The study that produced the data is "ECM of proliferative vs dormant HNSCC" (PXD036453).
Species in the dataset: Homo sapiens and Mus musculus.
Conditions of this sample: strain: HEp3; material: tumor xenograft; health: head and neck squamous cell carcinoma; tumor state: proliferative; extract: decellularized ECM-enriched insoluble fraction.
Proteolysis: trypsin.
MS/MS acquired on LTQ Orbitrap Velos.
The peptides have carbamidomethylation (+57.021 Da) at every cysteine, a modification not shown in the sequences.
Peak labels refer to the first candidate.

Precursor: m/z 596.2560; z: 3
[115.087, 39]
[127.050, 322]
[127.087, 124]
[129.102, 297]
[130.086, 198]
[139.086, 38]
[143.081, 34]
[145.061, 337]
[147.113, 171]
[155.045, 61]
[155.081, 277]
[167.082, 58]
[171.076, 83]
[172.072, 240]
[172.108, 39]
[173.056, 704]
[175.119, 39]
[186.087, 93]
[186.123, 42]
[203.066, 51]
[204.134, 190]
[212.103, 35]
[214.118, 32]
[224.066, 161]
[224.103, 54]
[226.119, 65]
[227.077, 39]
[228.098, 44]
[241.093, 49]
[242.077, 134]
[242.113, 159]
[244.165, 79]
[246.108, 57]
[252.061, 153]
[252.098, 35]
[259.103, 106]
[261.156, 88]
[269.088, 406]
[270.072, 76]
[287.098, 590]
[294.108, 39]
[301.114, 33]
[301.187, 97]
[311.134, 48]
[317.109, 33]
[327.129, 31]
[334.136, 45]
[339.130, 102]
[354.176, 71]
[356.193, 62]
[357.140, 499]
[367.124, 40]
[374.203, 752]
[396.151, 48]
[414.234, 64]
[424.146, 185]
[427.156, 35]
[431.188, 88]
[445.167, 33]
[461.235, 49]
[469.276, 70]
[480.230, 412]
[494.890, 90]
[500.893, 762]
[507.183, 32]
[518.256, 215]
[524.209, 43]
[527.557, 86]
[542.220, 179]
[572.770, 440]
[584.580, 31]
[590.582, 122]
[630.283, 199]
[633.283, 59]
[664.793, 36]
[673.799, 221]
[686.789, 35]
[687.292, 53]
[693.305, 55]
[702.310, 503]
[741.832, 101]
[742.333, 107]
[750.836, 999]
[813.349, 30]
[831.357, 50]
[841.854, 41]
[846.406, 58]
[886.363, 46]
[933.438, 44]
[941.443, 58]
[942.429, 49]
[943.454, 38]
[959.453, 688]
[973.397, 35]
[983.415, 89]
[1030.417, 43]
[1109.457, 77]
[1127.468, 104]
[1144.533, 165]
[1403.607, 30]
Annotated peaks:
y_1 +K 147.11
y_2 +G 204.13
y_3 +G 261.16
y_4 +P[+15.9949] 374.20
y_5 +S 461.24
y_6 +G 518.26
y_7 +D 633.28
y_9 +GR 846.41
y_10 +P[+15.9949] 959.45
y_10^2 480.23
y_12 +GQ 1144.53
y_12^2 572.77
y_13^2 +D 630.28
y_14^2 +S 673.80
y_15 +G 1403.61
y_15^2 702.31
y_16^2 +P 750.84
y_16^3 500.89
b_2 +DG 173.06
b_3 +N 287.10
y_1-18 129.10
y_1-17 130.09
y_2-18 186.12
y_4-18 356.19
y_10-18 941.44
y_10-17 942.43
y_14-18^2 664.79
y_15-18^2 693.31
y_16-18^2 741.83
b_2-18 155.05
b_3-18 269.09
b_3-17 270.07
b_4-17 367.12
b_5-17 424.15
a_2 145.06
a_3 259.10
parent-17^3 590.58
internal PG-28 127.09
internal P[+15.9949]G-28 143.08
internal PG 155.08
internal P[+15.9949]G 171.08
internal GN 172.07
internal GQ 186.09
internal SD 203.07
internal NP 212.10
internal QP[+15.9949]-28 214.12
internal P[+15.9949]GG 228.10
internal QP[+15.9949] 242.11
internal DGQ 301.11
internal GSDG 317.11
internal PGSD 357.14
internal PGSDGQ 542.22
y_16-18^2+i 742.33
Candidate: DGNPGSDGQP[+15.9949]GRDGSP[+15.9949]GGK (prob. 90%)
Modified residues: oxidation on P10 and oxidation on P16
Mass error: -2.9 ppm
Matched intensity: 79%
Bond coverage: 15 of 18
Protein: Collagen alpha-1(III) chain (Col3a1, P08121)
Taxon: Mus musculus
Observed mass: 1785.746 Da